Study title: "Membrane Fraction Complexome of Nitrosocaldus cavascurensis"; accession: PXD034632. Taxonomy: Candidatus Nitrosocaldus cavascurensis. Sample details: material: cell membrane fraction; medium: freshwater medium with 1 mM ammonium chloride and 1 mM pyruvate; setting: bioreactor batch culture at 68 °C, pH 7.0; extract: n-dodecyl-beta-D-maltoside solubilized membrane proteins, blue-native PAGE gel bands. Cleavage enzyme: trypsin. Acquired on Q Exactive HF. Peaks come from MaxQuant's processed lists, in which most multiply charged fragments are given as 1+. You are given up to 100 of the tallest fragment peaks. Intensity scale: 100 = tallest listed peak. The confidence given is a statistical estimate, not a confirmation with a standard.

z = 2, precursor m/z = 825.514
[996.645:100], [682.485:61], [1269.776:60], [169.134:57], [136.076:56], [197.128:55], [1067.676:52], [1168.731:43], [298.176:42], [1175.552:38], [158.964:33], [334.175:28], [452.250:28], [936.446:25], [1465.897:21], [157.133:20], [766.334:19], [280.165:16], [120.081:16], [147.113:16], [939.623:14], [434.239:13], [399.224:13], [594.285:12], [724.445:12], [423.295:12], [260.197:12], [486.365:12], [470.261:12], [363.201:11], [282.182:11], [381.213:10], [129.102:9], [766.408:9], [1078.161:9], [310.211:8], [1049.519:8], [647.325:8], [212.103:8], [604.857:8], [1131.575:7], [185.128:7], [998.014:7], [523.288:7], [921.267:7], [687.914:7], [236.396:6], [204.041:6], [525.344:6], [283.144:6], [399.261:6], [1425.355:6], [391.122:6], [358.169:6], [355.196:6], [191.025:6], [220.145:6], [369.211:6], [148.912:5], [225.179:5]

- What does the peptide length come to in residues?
  The peptide is 17 residues long.

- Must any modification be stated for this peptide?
  No modifications to list.

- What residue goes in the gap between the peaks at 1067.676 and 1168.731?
  That is a gap of 101.055, so it matches threonine (T) (residue mass 101.048).

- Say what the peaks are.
  147.113 y1 +K | 260.197 y2 +L | 486.365 y4 +LI | 682.485 y6 +PV | 939.623 y9 +GTV | 996.645 y10 +G | 1067.676 y11 +A | 1168.731 y12 +T | 1269.776 y13 +T | 1465.897 y15 +PV | 185.128 b2 +AI | 282.182 b3 +P | 129.102 y1-H2O | 525.344 y11-H2O++ | 724.445 y15-H2O++ | 157.133 a2 | 280.165 int. PVT-H2O | 298.176 int. PVT | 310.211 int. IPV | 355.196 int. GTVP | 399.224 int. PVTT | 423.295 int. PVLI | 470.261 int. PVTTA

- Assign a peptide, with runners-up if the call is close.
  AIPVTTAGGTVPVLILK (99%)

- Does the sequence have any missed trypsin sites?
  No.

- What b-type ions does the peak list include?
  b2 and b3.